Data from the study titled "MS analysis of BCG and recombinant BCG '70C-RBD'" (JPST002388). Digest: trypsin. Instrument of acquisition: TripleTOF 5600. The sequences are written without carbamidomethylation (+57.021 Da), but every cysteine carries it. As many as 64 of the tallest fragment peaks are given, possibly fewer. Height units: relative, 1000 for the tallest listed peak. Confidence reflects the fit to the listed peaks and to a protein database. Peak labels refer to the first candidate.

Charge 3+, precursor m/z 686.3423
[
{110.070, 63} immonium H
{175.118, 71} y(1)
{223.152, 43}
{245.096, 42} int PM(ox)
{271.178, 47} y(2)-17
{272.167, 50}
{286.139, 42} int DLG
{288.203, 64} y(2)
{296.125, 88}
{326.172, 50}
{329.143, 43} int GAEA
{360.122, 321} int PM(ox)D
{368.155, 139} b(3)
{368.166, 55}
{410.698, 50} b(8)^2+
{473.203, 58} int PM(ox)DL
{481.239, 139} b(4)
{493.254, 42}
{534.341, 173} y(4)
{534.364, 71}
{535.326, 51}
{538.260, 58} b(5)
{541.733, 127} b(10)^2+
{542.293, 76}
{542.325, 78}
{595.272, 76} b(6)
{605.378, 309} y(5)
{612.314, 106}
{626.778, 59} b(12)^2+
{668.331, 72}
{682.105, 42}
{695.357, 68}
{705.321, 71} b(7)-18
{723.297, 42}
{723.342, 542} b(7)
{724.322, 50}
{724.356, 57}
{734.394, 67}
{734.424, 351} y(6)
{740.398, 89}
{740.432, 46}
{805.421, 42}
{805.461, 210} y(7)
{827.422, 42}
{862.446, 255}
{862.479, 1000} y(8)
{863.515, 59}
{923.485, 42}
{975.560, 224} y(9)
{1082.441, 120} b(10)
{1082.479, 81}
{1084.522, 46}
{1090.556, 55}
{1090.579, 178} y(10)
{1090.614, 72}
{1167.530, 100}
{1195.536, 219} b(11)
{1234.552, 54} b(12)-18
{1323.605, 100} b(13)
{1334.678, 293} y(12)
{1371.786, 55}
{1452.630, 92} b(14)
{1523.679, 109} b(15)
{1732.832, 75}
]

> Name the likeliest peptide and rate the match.
  TEHIGGQPM(ox)DLGAEAFVLR [confident, 99%]

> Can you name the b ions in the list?
b3, b4, b5, b6, b7, b8, b10, b11, b12, b13, b14 and b15.

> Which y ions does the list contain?
y1, y2, y4, y5, y6, y7, y8, y9, y10 and y12.